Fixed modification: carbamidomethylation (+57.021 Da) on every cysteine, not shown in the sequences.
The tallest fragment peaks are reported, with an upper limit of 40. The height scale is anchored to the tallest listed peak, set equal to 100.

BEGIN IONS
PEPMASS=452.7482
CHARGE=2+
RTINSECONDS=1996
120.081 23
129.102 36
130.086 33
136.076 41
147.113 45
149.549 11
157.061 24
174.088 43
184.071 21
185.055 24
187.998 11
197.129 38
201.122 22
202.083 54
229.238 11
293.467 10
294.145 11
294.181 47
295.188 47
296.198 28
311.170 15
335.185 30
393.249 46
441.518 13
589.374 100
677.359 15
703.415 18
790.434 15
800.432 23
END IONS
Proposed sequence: NSNPVVFK
Certainty: almost certain
Elemental formula: C41H65N11O12 | Monoisotopic mass: 903.4814 Da | Precursor error: +0.5 ppm | Bonds covered: 5 of 7 | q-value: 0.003 | Organism: Homo sapiens | Observed mass: 903.482 Da
Peak identities:
y5	589.37
b2	202.08
y5^2	295.19
y2	294.18
y3	393.25
y1	147.11
a2	174.09
int PV	197.13
y1-H2O	129.10
y1-NH3	130.09
int PVV	296.20
b2-NH3	185.06
immonium F	120.08
b2-H2O	184.07
y6	703.42
int NPV	311.17

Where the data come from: The specimen is from Homo sapiens. Kidney biopsies from children and adults with idiopathic nephrotic syndrome, classified as minimal change disease or focal segmental glomerulosclerosis across three age groups, were laser-microdissected into glomeruli and tubulointerstitium and analysed by label-free proteomics. The aim was to find proteomic patterns related to histological pattern and age. Conditions of this sample: material: laser-microdissected kidney biopsy tissue (FFPE); clinical group: idiopathic nephrotic syndrome. Digestion: trypsin. How were the spectra acquired? On Orbitrap Exploris 480, using HCD.